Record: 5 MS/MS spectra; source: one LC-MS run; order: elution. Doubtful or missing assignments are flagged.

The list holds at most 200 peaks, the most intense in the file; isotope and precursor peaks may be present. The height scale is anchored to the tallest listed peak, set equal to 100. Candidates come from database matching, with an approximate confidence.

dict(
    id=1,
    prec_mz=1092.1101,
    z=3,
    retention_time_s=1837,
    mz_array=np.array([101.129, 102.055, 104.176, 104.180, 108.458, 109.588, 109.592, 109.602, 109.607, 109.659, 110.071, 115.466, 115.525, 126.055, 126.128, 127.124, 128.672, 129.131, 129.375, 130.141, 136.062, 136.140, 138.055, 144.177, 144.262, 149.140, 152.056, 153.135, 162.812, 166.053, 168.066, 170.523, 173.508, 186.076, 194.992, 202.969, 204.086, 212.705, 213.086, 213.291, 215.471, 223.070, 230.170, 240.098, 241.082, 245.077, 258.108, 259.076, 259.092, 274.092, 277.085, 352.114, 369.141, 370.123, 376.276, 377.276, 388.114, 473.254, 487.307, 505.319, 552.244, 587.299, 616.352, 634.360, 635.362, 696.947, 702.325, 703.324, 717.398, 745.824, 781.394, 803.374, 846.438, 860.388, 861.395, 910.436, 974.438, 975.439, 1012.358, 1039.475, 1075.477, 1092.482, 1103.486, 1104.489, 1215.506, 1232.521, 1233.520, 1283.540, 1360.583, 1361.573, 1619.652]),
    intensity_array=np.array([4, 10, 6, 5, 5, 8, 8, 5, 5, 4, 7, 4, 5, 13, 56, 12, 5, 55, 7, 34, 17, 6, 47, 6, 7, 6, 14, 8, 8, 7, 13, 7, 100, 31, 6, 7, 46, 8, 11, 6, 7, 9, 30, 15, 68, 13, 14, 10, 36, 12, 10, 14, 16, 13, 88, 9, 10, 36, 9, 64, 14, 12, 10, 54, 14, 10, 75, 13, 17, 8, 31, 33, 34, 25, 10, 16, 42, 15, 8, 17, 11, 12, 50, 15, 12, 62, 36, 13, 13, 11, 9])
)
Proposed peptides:
  [TMT6plex]-QDNDTGNEEQEEEEDDEEEM[Oxidation]EEK[TMT6plex] (99%)
Elemental formula: C122[13C]8H198N30[15N]2O64S; Precursor mass error: -2.1 ppm; Bonds covered: 16 of 22
Ion assignments:
y1: 376.28
b4: 702.33
internal EE-H2O: 241.08
y2: 505.32
b9: 1232.52
reporter: 126.13
reporter: 129.13
y3: 634.36
b8: 1103.49
b7: 974.44
b2: 473.25
b9 iso1: 1233.52
internal EE: 259.09
reporter: 130.14
y5-CH4SO: 846.44
b5: 803.37
y4: 781.39
tag ion: 230.17
b6: 860.39
y6: 1039.48
y4-CH4SO: 717.40
y5: 910.44
b8 iso1: 1104.49
internal EQ-H2O: 240.10
b7 iso1: 975.44
y3 iso1: 635.36
internal EQ: 258.11
y8: 1283.54
internal ED: 245.08
b10: 1360.58
b4 iso1: 703.32
b9-NH3: 1215.51
reporter: 127.12
b3: 587.30
internal EM[Oxidation]: 277.09
b6 iso1: 861.40
internal EM[Oxidation]-H2O: 259.08
imm(E): 102.06
y3-H2O: 616.35
y1 iso1: 377.28
y2-H2O: 487.31

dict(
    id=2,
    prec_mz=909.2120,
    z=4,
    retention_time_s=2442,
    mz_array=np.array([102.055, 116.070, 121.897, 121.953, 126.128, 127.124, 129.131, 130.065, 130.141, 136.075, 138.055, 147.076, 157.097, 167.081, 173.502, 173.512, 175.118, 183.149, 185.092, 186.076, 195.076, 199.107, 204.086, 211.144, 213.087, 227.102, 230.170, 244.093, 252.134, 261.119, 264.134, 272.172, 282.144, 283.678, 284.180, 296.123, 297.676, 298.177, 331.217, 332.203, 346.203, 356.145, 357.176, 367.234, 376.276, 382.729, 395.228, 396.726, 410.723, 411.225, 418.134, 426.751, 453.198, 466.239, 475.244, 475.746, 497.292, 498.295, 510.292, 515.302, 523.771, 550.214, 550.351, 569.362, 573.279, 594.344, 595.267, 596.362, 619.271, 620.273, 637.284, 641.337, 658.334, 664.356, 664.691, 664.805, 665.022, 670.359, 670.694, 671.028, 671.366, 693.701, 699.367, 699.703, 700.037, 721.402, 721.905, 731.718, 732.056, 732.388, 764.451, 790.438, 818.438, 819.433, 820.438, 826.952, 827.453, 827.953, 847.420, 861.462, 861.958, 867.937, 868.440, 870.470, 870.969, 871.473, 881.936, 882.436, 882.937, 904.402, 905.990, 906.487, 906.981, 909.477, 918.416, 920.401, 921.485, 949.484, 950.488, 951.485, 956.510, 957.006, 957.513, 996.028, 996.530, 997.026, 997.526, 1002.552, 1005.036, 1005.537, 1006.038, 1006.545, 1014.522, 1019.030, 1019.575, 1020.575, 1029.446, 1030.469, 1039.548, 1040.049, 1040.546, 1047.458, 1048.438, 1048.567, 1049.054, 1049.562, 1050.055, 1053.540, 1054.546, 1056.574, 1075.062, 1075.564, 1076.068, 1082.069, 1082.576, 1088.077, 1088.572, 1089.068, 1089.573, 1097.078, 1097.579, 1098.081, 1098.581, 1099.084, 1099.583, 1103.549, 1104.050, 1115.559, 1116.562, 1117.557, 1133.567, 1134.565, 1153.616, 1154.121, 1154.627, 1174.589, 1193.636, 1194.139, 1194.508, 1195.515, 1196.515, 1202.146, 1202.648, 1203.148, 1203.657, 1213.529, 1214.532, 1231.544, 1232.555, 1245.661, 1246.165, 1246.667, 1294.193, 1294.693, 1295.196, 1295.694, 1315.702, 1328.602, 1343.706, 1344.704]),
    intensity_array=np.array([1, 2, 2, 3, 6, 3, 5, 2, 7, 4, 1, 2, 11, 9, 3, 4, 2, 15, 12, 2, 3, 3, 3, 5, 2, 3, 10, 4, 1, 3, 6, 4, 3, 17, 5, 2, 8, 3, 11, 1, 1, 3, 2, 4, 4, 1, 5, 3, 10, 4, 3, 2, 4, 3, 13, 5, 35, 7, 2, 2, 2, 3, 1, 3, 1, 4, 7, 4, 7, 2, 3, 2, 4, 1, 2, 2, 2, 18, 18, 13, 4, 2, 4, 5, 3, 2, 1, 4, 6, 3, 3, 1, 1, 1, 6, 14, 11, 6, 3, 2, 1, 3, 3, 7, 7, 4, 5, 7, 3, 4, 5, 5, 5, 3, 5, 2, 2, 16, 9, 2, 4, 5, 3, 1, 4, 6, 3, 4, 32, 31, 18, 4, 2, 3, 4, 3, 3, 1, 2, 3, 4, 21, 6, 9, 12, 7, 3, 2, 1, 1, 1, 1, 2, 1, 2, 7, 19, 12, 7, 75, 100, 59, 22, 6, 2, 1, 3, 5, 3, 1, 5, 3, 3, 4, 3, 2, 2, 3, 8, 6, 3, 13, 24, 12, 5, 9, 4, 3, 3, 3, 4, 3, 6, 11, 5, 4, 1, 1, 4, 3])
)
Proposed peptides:
  [TMT6plex]-TPS[Phospho]PPEEPSPLPSPTASPNHTLAPASPAPARPR (98%)
Elemental formula: C154[13C]4H251N43[15N]O52P; Precursor mass error: -0.1 ppm; Bonds covered: 20 of 32
Ion assignments:
y22^2 iso1: 1097.58
y22^2: 1097.08
y22^2 iso2: 1098.08
b3-H3PO4: 497.29
y20^2: 1005.04
y20^2 iso1: 1005.54
y24^2 iso1: 1202.65
y22^2 iso3: 1098.58
b7: 1047.46
y22-NH3^2: 1088.57
y20^2 iso2: 1006.04
y20^3: 670.36
y20^3 iso1: 670.69
b7-H3PO4: 949.48
internal PL-CO: 183.15
y16^2: 826.95
y24^2: 1202.15
y20^3 iso2: 671.03
internal PS: 185.09
y24^2 iso2: 1203.15
y22-NH3^2 iso1: 1089.07
b1: 331.22
y16^2 iso1: 827.45
y26^2 iso1: 1294.69
internal PS-CO: 157.10
tag ion: 230.17
b9-H2O: 1213.53
internal PS-H2O: 167.08
b7-H3PO4 iso1: 950.49
b3-H3PO4 iso1: 498.30
y17^2: 870.47
y22-NH3^2 iso2: 1089.57
y17^2 iso1: 870.97
y22-H2O^2: 1088.08
reporter: 130.14
b3: 595.27
b6-H3PO4: 820.44
reporter: 126.13
internal PSP-H2O: 264.13
y20-NH3^2 iso1: 997.03
y26^2: 1294.19
y16^2 iso2: 827.95
y22^3 iso1: 732.06
y26^2 iso2: 1295.20
reporter: 129.13
y19^2 iso1: 957.01
y24^2 iso3: 1203.66
b9-H3PO4: 1133.57
y18^2 iso1: 906.49
b6: 918.42
y21^3 iso1: 699.70
y18^2: 905.99
internal PL: 211.14
internal PSPL: 395.23
y25^2 iso1: 1246.17
y23^2 iso1: 1154.12
y10: 1019.58
y20^3 iso3: 671.37
y20^2 iso3: 1006.55
b9-H2O iso1: 1214.53
y26^2 iso3: 1295.69
y10-NH3: 1002.55
y2: 272.17
y22^3: 731.72
b4-H3PO4: 594.34
y20-NH3^2: 996.53
y19^2: 956.51
y21^3: 699.37
y21-H2O^2 iso2: 1040.55
b11-H3PO4: 1343.71
internal PPEE: 453.20
y5: 596.36
y17^2 iso2: 871.47
b7-H2O: 1029.45
b9: 1231.54
y20-NH3^2 iso2: 997.53
y22^3 iso2: 732.39
y25^2: 1245.66
y25^2 iso2: 1246.67
internal NHTL: 466.24
internal SPL: 298.18
y23^2 iso2: 1154.63
y10 iso1: 1020.58
internal PPEEPS: 637.28
y19^2 iso2: 957.51
b9 iso1: 1232.56
b9-H3PO4 iso1: 1134.57
y7: 764.45
y21^3 iso2: 700.04
internal PEE: 356.15
reporter: 127.12
internal PT: 199.11
y23^2: 1153.62
y21-H2O^2 iso1: 1040.05
b11-H3PO4 iso1: 1344.70
internal PSP: 282.14
internal PE: 227.10
y24-NH3^2 iso1: 1194.14
y1: 175.12
y10^2: 510.29
y24-NH3^2: 1193.64
y14^2: 721.40
b7-H3PO4 iso2: 951.49
y21-H2O^2: 1039.55
internal SPTA: 357.18
y17-H2O^2: 861.46
y14^2 iso1: 721.91
y17-H2O^2 iso1: 861.96
y16-NH3^2: 818.44
imm(E): 102.06
y7^2: 382.73
b10: 1328.60
y20-H2O^2: 996.03

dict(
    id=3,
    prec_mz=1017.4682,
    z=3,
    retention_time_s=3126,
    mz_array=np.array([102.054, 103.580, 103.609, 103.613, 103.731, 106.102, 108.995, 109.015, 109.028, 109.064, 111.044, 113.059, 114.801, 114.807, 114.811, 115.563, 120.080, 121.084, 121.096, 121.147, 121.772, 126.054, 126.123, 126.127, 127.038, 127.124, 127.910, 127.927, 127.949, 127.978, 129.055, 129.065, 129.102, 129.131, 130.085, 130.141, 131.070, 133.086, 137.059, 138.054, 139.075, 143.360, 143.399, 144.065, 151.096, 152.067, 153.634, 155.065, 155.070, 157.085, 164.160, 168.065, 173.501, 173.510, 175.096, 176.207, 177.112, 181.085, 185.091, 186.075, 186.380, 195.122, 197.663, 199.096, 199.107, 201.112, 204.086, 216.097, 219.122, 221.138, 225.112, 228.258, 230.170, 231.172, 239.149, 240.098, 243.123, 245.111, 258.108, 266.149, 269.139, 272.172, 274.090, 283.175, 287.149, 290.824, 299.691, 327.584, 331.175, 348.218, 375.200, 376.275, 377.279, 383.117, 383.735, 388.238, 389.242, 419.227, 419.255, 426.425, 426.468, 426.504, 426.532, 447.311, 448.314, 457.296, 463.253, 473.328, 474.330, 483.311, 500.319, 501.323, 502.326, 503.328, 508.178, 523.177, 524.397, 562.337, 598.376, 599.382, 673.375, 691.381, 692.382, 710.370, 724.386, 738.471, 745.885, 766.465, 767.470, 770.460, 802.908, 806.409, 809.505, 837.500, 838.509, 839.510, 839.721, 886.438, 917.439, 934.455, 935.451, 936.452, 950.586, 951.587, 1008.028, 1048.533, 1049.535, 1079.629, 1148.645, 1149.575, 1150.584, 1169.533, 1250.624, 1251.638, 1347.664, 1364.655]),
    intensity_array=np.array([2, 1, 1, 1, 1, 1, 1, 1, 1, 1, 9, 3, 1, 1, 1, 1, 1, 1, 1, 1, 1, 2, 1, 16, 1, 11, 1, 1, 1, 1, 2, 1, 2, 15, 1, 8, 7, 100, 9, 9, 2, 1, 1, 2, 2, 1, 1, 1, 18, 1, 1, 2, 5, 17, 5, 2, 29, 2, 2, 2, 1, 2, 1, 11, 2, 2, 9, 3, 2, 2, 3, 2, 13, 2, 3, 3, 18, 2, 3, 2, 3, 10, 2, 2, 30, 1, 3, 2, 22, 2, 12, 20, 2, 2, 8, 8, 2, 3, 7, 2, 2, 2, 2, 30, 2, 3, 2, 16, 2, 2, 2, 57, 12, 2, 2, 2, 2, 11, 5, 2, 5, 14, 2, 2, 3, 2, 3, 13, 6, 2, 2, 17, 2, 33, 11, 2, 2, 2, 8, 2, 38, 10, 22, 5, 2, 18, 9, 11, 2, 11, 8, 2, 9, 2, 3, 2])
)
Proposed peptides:
  [TMT6plex]-GTLPPAALES[Phospho]S[Phospho]DSANTTIEDEDAK[TMT6plex] (40%)
  [TMT6plex]-GTLPPAALES[Phospho]SDS[Phospho]ANTTIEDEDAK[TMT6plex] (35%)
  [TMT6plex]-GTLPPAALESS[Phospho]DS[Phospho]ANTTIEDEDAK[TMT6plex] (20%)
The peaks do not settle the modification site.
Ion assignments under the best match:
b3: 501.32
y6: 935.45
b7: 837.50
y2: 447.31
b8: 950.59
y1: 376.28
y7: 1048.53
y5: 806.41
a3: 473.33
reporter: 126.13
reporter: 129.13
y4: 691.38
b6: 766.47
tag ion: 230.17
b3 iso1: 502.33
reporter: 127.12
b9: 1079.63
y8: 1149.58
y3: 562.34
b7 iso1: 838.51
y6 iso1: 936.45
y9: 1250.62
y7 iso1: 1049.54
reporter: 130.14
b2: 388.24
y6-H2O: 917.44
y8 iso1: 1150.58
b6 iso1: 767.47
b4: 598.38
y4-H2O: 673.38
b8 iso1: 951.59
internal NT: 216.10
a7: 809.51
y2 iso1: 448.31
b10-H3PO4: 1148.65
b4 iso1: 599.38
y1 iso1: 377.28
a6: 738.47
a3 iso1: 474.33
b2 iso1: 389.24
b7 iso2: 839.51
y4 iso1: 692.38
b3-H2O: 483.31
b3 iso2: 503.33
tag ion iso1: 231.17
internal PPA: 266.15
imm(E): 102.05
reporter: 126.12

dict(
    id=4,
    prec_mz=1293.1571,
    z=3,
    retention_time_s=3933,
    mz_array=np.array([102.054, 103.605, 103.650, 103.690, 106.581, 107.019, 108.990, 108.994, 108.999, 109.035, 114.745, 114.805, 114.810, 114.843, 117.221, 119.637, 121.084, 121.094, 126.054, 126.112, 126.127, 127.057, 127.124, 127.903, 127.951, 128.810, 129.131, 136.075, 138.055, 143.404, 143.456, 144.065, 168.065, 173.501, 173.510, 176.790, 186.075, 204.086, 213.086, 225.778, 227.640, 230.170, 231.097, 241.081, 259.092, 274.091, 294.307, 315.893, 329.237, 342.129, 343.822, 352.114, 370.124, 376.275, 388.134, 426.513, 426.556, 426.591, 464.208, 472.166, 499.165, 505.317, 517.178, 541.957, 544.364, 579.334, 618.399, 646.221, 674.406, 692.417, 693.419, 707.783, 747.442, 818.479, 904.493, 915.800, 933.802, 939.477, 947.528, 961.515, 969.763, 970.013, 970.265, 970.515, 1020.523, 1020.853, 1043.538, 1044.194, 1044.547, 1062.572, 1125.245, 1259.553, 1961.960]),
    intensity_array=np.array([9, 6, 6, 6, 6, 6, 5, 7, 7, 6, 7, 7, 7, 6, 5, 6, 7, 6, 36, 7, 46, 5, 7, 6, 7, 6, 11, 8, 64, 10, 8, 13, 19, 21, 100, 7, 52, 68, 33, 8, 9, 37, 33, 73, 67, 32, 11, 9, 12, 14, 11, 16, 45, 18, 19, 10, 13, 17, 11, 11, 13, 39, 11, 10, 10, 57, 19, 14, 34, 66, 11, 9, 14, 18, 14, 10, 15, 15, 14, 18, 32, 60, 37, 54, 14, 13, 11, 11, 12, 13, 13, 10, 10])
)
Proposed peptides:
  [TMT6plex]-VYSLPDGTFS[Phospho]SDEDEEEEEEEEEEEEEEET (30%)
  [TMT6plex]-VYSLPDGTFSS[Phospho]DEDEEEEEEEEEEEEEEET (15%)
  [TMT6plex]-VYSLPDGTFSSDEDEEEEEEEEEEEEEEET[Phospho] (10%)
  something else (45%)
The peaks do not settle the modification site.
Ion assignments under the best match:
b4: 692.42
b3: 579.33
reporter: 126.13
tag ion: 230.17
b4-H2O: 674.41
y2-H2O: 231.10
b7: 961.52
b6: 904.49
b8: 1062.57
b8-H2O: 1044.55
b1: 329.24
b4 iso1: 693.42
reporter: 129.13
y1-H2O: 102.05
imm(Y): 136.08
reporter: 127.12

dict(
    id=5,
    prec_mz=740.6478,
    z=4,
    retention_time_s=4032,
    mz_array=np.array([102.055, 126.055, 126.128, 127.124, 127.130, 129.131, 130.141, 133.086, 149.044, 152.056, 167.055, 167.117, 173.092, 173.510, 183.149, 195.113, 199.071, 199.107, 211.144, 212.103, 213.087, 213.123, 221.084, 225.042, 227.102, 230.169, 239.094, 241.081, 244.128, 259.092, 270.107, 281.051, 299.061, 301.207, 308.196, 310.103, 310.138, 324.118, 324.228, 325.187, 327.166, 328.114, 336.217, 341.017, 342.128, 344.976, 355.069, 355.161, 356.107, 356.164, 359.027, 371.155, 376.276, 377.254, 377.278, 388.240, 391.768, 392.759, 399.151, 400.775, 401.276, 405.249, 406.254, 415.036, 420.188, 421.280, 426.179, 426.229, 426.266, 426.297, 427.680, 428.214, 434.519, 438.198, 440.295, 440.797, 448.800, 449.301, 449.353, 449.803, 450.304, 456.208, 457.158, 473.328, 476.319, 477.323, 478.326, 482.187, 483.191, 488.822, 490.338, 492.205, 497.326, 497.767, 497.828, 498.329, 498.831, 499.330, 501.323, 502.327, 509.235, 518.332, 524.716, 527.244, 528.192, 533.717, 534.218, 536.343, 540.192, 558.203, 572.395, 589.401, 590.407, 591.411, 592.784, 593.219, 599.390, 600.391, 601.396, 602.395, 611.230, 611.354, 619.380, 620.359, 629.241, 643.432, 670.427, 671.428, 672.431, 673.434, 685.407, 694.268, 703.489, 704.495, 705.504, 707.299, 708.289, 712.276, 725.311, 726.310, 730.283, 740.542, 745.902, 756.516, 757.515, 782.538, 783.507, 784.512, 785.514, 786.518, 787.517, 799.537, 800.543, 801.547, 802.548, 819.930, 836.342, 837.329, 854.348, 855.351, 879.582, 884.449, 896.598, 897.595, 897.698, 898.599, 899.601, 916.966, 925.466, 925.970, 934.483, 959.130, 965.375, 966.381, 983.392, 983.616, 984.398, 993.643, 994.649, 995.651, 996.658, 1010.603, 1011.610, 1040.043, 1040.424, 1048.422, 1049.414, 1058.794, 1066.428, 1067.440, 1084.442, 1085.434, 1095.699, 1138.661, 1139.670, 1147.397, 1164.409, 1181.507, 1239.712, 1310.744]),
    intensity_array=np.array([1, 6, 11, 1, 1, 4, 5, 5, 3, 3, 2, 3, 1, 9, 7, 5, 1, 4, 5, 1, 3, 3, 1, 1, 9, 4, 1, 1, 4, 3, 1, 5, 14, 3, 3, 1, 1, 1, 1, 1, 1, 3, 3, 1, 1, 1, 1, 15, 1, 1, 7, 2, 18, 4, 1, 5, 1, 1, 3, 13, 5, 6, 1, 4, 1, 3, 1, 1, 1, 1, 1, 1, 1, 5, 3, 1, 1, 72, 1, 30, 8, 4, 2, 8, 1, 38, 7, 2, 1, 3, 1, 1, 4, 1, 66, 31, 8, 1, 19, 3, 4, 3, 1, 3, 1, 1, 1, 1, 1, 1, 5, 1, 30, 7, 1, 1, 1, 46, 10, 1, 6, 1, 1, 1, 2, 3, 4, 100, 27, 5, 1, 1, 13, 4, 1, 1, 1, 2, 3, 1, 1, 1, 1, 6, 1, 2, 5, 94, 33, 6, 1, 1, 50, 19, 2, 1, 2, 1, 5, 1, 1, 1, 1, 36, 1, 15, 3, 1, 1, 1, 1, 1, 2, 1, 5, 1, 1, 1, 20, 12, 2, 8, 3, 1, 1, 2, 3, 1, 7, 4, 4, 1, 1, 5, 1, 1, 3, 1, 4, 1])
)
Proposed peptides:
  [TMT6plex]-ASLVALPEQTAS[Phospho]EEETPPPLLTK[TMT6plex] (85%)
  [TMT6plex]-ASLVALPEQTASEEET[Phospho]PPPLLTK[TMT6plex] (10%)
The peaks do not settle the modification site.
Elemental formula: C123[13C]8H218N27[15N]2O45P; Precursor mass error: +0.4 ppm; Bonds covered: 18 of 22
Ion assignments under the best match:
b5: 671.43
b6: 784.51
y6^2: 449.30
y7^2: 497.83
y5: 800.54
b4: 600.39
y2: 477.32
y6: 897.60
b6 iso1: 785.51
y7^2 iso1: 498.33
y6^2 iso1: 449.80
y3: 590.41
b5 iso1: 672.43
y7: 994.65
y5 iso1: 801.55
b3: 501.32
y1: 376.28
internal PEQ: 355.16
y6 iso1: 898.60
y5^2: 400.78
y4: 703.49
y7 iso1: 995.65
reporter: 126.13
b4 iso1: 601.40
internal PE: 227.10
b8: 1010.60
y6^2 iso2: 450.30
y7^2 iso2: 498.83
a3: 473.33
y3 iso1: 591.41
internal LP-CO: 183.15
y2 iso1: 478.33
a6: 756.52
b6 iso2: 786.52
internal PPPL: 405.25
internal PP: 195.11
internal LP: 211.14
b9: 1138.66
reporter: 130.14
b5 iso2: 673.43
y5^2 iso1: 401.28
y3-H2O: 572.40
b2: 388.24
internal PEQT: 456.21
internal TP: 199.11
reporter: 129.13
y4 iso1: 704.50
b10: 1239.71
tag ion: 230.17
y6-H2O^2: 440.30
y6 iso2: 899.60
b8 iso1: 1011.61
internal PEQTA: 527.24
internal PPL: 308.20
internal PP-CO: 167.12
internal PPPLL: 518.33
y7-H2O^2: 488.82
a5: 643.43
internal EE: 259.09
b3 iso1: 502.33
b1: 301.21
internal PPLL: 421.28
y5 iso2: 802.55
y7 iso2: 996.66
y5-H2O: 782.54
internal EE-H2O: 241.08
internal PEQ iso1: 356.16
b9 iso1: 1139.67
y1 iso1: 377.28
b11: 1310.74
y6-H2O^2 iso1: 440.80
internal PLL: 324.23
y8: 1095.70
internal PPPL iso1: 406.25
a6 iso1: 757.52
reporter: 127.12
imm(E): 102.06
internal PPPLLT: 619.38
b6 iso3: 787.52
y5-H2O^2: 391.77
y7^2 iso3: 499.33
y6-H2O: 879.58
internal TA: 173.09
b4 iso2: 602.40
y4 iso2: 705.50
reporter: 127.13

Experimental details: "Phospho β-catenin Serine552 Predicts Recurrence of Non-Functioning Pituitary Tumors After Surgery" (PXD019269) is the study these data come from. The sample material stems from Homo sapiens. Digestion enzyme: trypsin. Acquisition details: instrument LTQ Orbitrap, fragmentation HCD.